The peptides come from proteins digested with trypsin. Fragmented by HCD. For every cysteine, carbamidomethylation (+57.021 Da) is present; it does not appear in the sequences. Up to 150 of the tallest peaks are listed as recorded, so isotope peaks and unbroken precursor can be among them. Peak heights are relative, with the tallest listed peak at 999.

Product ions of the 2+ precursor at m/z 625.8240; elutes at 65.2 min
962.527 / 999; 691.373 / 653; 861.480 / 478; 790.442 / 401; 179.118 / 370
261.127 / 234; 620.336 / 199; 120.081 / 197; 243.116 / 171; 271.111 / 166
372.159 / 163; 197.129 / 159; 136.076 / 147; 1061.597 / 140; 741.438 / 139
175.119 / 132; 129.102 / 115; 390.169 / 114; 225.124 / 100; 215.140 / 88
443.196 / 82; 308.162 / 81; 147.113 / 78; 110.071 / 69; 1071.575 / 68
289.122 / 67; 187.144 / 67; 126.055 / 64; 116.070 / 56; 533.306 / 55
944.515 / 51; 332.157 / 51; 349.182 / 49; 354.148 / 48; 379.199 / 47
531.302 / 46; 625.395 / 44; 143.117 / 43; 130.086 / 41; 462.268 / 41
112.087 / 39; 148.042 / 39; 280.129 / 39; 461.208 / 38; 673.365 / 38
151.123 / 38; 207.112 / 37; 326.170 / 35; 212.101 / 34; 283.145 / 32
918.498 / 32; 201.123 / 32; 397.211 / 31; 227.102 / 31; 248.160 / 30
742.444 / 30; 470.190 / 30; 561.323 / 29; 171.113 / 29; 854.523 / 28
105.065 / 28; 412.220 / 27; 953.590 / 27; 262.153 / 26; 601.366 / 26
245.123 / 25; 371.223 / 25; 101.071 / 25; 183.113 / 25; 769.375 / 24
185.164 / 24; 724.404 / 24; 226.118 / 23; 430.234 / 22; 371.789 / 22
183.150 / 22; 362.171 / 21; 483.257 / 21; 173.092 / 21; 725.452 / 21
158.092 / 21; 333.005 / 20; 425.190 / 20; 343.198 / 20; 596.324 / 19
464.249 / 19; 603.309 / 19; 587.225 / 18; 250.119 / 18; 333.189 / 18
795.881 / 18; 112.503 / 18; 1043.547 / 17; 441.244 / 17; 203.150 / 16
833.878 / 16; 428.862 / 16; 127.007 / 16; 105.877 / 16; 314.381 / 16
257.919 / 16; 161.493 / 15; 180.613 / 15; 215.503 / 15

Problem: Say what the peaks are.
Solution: 112.087 -> Imm-R-NH3 | 143.117 -> internal AV-CO | 158.092 -> y1-NH3 | 171.113 -> internal AV | 173.092 -> internal TA | 175.119 -> y1 | 183.113 -> internal VT-H2O | 201.123 -> internal VT | 225.124 -> b2-CH4SO | 245.123 -> y2-NH3 | 261.127 -> a2 | 262.153 -> y2 | 271.111 -> b2-H2O | 289.122 -> b2 | 326.170 -> b3-CH4SO | 332.157 -> y3-NH3 | 343.198 -> internal TAVA | 349.182 -> y3 | 362.171 -> a3 | 372.159 -> b3-H2O | 390.169 -> b3 | 397.211 -> b4-CH4SO | 443.196 -> b4-H2O | 461.208 -> b4 | 462.268 -> y4 | 531.302 -> y11++ | 533.306 -> y5 | 603.309 -> y6-NH3 | 620.336 -> y6 | 673.365 -> y7-H2O | 691.373 -> y7 | 790.442 -> y8 | 861.480 -> y9 | 944.515 -> y10-H2O | 962.527 -> y10 | 1061.597 -> y11

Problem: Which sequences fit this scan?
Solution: (+42.01)-M(+15.99)VTAVASALSSR (99%)

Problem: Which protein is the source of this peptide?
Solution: Hemoglobin subunit gamma-1 (HBG1, P69891), residues 134 to 145.

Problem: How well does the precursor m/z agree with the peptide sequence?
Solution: Error in ppm: -0.2 (calculated m/z 625.8241).

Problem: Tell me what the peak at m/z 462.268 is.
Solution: The ion at m/z 462.268 is y4, corresponding to the last 4 residues (LSSR), charge 1+.

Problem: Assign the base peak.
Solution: The ion y10 gives the peak at m/z 962.527; it corresponds to the last 10 residues (TAVASALSSR), charge 1+.